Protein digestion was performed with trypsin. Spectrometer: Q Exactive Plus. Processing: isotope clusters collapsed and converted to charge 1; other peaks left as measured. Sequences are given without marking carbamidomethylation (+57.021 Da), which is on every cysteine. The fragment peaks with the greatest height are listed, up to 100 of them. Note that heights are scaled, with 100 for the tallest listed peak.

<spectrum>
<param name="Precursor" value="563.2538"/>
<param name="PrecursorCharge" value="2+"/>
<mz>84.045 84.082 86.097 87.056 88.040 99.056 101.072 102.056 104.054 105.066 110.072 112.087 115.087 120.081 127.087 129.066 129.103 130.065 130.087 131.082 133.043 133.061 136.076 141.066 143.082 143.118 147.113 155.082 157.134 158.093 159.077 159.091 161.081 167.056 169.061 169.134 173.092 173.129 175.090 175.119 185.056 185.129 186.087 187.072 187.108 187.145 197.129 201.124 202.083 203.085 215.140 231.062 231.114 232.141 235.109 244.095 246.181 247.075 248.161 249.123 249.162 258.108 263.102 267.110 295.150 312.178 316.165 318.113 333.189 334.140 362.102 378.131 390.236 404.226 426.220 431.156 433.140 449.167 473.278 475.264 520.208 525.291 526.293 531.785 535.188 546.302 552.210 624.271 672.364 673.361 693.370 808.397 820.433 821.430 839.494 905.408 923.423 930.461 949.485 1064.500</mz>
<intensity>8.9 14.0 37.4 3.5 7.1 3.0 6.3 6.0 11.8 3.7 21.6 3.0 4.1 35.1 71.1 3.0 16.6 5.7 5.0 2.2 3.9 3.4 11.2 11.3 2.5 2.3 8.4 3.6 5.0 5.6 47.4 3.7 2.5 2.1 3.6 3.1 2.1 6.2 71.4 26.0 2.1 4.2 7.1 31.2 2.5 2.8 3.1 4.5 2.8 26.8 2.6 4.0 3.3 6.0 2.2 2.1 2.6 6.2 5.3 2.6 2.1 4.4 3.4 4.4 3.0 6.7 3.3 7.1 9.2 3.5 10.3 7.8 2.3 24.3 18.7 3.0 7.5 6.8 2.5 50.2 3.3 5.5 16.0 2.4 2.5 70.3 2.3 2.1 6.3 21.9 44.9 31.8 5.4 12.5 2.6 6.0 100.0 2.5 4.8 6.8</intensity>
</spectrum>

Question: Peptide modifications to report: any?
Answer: No, none.

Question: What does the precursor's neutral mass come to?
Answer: Computed: 1124.493 Da. Method: (m/z − 1.00728) × 2.

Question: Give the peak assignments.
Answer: {"y1 +R": 175.119, "y2 +G": 232.141, "y3 +T": 333.189, "y4 +A": 404.226, "y5 +A": 475.264, "y6 +A": 546.302, "y7 +F": 693.370, "y8 +D": 808.397, "y9 +D": 923.423, "b2 +AM": 203.085, "b3 +D": 318.113, "b4 +D": 433.140, "y1-NH3": 158.093, "y3-NH3": 316.165, "y9-H2O": 905.408, "a2": 175.090, "AA-CO internal": 115.087, "TG-CO internal": 131.082, "TG-H2O internal": 141.066, "AA internal": 143.082, "AT-H2O internal": 155.082, "TG internal": 159.077, "AT internal": 173.092, "DD internal": 231.062, "DF-CO internal": 235.109, "MD internal": 247.075, "DF internal": 263.102, "DFA internal": 334.140, "MDD internal": 362.102, "DDF internal": 378.131, "DDFA internal": 449.167, "imm D": 88.040, "imm M": 104.054, "imm R-NH3": 112.087, "imm F": 120.081}

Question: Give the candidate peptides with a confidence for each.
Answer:
1. AMDDFAAATGR - 0.99

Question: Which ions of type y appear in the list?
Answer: y1, y2, y3, y4, y5, y6, y7, y8 and y9.

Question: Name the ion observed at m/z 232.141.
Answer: Peak m/z 232.141 -> y2: the last 2 residues (GR), charge 1+.

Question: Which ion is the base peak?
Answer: m/z 923.423 is due to y9, that is, the last 9 residues (DDFAAATGR), charge 1+.

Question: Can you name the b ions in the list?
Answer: b2, b3 and b4.